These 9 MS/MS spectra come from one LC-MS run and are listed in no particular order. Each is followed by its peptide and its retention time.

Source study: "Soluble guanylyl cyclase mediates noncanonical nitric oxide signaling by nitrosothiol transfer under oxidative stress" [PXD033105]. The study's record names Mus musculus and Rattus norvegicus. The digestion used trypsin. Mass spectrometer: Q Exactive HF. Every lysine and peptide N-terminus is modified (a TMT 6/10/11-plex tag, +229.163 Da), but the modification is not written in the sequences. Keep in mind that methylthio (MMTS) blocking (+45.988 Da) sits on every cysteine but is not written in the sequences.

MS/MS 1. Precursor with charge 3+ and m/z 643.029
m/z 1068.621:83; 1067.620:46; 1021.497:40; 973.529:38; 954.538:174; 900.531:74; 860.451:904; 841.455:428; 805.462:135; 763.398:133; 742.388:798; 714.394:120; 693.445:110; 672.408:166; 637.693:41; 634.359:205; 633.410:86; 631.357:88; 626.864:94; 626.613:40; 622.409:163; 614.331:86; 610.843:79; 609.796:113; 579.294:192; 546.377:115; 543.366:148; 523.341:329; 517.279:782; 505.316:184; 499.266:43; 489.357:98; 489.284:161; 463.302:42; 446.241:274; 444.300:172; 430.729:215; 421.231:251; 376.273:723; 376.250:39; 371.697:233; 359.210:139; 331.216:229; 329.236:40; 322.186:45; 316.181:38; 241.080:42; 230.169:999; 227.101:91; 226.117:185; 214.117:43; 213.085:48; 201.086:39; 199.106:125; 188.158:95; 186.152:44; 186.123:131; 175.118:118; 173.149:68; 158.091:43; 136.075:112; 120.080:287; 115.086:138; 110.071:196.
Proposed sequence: ESAPQVLLPEEEK
Certainty: very high, 99%
Annotated peaks: 199.106 = internal-PE-CO; 226.117 = internal-PQ; 227.101 = internal-PE; 230.169 = tag ion; 331.216 = a1; 359.210 = b1; 376.273 = y1; 430.729 = y5++; 446.241 = b2; 489.284 = a3; 499.266 = b3-H2O; 505.316 = y2; 517.279 = b3; 614.331 = b4; 634.359 = y3; 714.394 = a5; 742.388 = b5; 763.398 = y4; 841.455 = b6; 860.451 = y5; 954.538 = b7; 973.529 = y6; 1067.620 = b8
Probable co-eluting peptide: TLVEM(ox)SDNTAVFK, charge 3, m/z 643.68; its peaks: 444.300 = b2; 523.341 = y2; 543.366 = b3; 622.409 = y3; 672.408 = b4; 693.445 = y4; 1021.497 = b7
RT (min): 144.1

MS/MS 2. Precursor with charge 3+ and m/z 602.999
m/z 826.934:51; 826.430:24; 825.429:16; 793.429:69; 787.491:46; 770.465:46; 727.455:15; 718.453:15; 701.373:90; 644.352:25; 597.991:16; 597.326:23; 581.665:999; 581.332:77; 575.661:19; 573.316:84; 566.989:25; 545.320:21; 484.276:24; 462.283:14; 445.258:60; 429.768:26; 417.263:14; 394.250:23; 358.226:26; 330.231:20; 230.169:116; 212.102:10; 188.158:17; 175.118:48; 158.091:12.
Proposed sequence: GASQAGM(ox)TAPGTKR
Certainty: very high, 99%
Annotated peaks: 158.091 = y1-NH3; 175.118 = y1; 230.169 = tag ion; 330.231 = a2; 358.226 = b2; 394.250 = y5++; 417.263 = a3; 429.768 = y6++; 445.258 = b3; 545.320 = a4; 573.316 = b4; 581.665 = precursor-CH4SO+++; 597.326 = precursor-NH3+++; 644.352 = b5; 701.373 = b6; 770.465 = y5-NH3; 787.491 = y5
RT (min): 45.1

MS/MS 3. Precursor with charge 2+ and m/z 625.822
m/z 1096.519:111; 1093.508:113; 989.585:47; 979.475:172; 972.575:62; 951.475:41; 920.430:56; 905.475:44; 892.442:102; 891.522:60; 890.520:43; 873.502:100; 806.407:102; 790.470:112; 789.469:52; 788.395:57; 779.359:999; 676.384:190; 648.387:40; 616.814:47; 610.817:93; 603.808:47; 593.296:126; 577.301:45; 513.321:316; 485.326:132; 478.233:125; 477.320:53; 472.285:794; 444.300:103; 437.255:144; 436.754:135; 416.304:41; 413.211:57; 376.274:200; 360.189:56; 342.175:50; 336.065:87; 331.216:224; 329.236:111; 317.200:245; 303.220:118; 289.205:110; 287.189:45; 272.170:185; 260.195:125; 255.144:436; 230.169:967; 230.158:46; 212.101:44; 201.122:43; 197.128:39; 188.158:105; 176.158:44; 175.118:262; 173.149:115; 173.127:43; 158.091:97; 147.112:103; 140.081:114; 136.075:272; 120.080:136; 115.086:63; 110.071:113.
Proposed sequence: TLCADLSPR
Certainty: very high, 99%
Annotated peaks: 158.091 = y1-NH3; 173.127 = internal-LS-CO; 175.118 = y1; 201.122 = internal-LS; 230.169 = tag ion; 255.144 = y2-NH3; 272.170 = y2; 303.220 = a1; 331.216 = b1; 336.065 = internal-CAD; 342.175 = y3-NH3; 416.304 = a2; 444.300 = b2; 472.285 = y4; 593.296 = b3; 616.814 = precursor-H2O++; 779.359 = b5; 892.442 = b6; 920.430 = y8; 951.475 = a7; 979.475 = b7
RT (min): 150.5

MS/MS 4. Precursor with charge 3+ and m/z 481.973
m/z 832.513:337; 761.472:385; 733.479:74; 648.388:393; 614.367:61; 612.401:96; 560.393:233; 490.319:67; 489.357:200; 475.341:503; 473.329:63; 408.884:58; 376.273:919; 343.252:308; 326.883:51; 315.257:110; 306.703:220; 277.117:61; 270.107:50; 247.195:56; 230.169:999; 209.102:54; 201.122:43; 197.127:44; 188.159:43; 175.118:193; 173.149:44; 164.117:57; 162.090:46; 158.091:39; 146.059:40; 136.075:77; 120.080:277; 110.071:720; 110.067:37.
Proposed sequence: LFTGLAHVK
Certainty: very high, 99%
Annotated peaks: 110.071 = H immonium; 120.080 = F immonium; 209.102 = internal-AH; 230.169 = tag ion; 306.703 = y3++; 315.257 = a1; 343.252 = b1; 376.273 = y1; 475.341 = y2; 490.319 = b2; 612.401 = y3; 648.388 = b4; 733.479 = a5; 761.472 = b5; 832.513 = b6
RT (min): 139.3

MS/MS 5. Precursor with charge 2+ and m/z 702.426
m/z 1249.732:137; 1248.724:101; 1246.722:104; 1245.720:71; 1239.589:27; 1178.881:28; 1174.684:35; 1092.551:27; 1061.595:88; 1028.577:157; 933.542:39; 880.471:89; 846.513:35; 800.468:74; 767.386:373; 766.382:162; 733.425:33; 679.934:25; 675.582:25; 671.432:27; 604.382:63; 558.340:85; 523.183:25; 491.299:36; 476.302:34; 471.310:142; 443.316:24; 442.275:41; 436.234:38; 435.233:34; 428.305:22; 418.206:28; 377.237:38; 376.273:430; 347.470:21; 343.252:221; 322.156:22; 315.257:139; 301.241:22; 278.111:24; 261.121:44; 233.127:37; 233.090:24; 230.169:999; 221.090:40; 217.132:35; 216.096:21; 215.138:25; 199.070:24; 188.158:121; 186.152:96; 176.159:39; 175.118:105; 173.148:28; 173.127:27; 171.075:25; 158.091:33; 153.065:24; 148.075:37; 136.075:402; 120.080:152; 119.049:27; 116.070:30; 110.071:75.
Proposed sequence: IQSLELDK
Certainty: very high, 99%
Annotated peaks: 230.169 = tag ion; 315.257 = a1; 343.252 = b1; 376.273 = y1; 443.316 = a2; 471.310 = b2; 491.299 = y2; 558.340 = b3; 604.382 = y3; 733.425 = y4; 800.468 = b5; 846.513 = y5; 933.542 = y6; 1028.577 = b7; 1061.595 = y7
RT (min): 146.4

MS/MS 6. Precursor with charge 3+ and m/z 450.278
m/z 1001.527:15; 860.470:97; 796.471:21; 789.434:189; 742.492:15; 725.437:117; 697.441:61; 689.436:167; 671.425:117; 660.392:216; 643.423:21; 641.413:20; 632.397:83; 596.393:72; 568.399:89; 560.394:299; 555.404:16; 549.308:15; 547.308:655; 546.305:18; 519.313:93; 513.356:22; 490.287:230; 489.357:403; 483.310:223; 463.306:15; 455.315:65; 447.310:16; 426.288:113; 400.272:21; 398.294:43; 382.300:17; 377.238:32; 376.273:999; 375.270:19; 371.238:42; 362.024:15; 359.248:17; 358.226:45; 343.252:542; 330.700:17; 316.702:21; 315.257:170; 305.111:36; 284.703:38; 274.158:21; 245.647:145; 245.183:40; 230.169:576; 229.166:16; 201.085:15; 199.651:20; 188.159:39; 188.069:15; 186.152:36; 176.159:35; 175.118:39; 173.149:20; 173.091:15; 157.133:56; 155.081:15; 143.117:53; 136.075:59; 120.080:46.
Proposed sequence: LM(ox)GLEALK
Certainty: very high, 99%
Annotated peaks: 173.091 = internal-EA-CO; 201.085 = internal-EA; 230.169 = tag ion; 245.183 = y2++; 315.257 = a1; 343.252 = b1; 359.248 = y1-NH3; 376.273 = y1; 426.288 = b2-CH4SO; 483.310 = b3-CH4SO; 489.357 = y2; 490.287 = b2; 519.313 = a3; 547.308 = b3; 560.394 = y3; 596.393 = b4-CH4SO; 632.397 = a4; 660.392 = b4; 671.425 = y4-H2O; 689.436 = y4; 725.437 = b5-CH4SO; 789.434 = b5; 796.471 = b6-CH4SO; 860.470 = b6
RT (min): 155.0

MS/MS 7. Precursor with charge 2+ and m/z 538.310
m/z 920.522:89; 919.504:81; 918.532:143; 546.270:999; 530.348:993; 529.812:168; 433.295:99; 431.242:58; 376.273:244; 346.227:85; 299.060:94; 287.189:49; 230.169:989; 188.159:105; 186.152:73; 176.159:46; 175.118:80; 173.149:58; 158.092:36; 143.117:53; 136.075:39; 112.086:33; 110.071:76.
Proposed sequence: GSGDPGK
Certainty: very high, 98%
Annotated peaks: 230.169 = tag ion; 287.189 = b1; 346.227 = a2; 376.273 = y1; 431.242 = b3; 433.295 = y2; 530.348 = y3; 546.270 = b4
RT (min): 45.5

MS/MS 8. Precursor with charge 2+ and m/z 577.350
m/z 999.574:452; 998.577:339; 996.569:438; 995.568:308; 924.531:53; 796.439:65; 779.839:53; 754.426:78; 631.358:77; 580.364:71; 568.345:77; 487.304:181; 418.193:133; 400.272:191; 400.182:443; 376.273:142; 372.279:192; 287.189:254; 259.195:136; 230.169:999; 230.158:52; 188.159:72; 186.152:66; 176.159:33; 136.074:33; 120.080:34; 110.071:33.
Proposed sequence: GLSSGFK
Certainty: very high, 99%
Annotated peaks: 120.080 = F immonium; 230.169 = tag ion; 259.195 = a1; 287.189 = b1; 372.279 = a2; 376.273 = y1; 400.272 = b2; 487.304 = b3; 568.345 = precursor-H2O++; 580.364 = y3; 631.358 = b5; 754.426 = y5
RT (min): 107.5

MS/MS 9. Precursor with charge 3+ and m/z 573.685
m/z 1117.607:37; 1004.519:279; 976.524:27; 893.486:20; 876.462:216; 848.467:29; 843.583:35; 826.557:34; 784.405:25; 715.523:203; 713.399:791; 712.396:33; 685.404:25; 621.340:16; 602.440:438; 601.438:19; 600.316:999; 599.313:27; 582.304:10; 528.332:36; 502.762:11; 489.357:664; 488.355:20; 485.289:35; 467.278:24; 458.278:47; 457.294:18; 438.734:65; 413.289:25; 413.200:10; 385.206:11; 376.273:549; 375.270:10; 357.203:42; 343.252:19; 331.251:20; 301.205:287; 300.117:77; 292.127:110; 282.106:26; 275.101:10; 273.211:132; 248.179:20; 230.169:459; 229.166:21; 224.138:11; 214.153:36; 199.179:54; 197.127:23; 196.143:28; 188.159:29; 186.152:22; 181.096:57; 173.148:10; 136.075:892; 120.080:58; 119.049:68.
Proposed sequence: APSDLYQIILK
Certainty: very high, 99%
Annotated peaks: 136.075 = Y immonium; 230.169 = tag ion; 273.211 = a1; 282.106 = internal-PSD-H2O; 292.127 = internal-YQ; 300.117 = internal-PSD; 301.205 = b1; 376.273 = y1; 413.200 = internal-PSDL; 457.294 = a3; 467.278 = b3-H2O; 485.289 = b3; 489.357 = y2; 582.304 = b4-H2O; 600.316 = b4; 602.440 = y3; 685.404 = a5; 713.399 = b5; 715.523 = y4; 826.557 = y5-NH3; 843.583 = y5; 848.467 = a6; 876.462 = b6; 976.524 = a7; 1004.519 = b7; 1117.607 = b8
RT (min): 169.3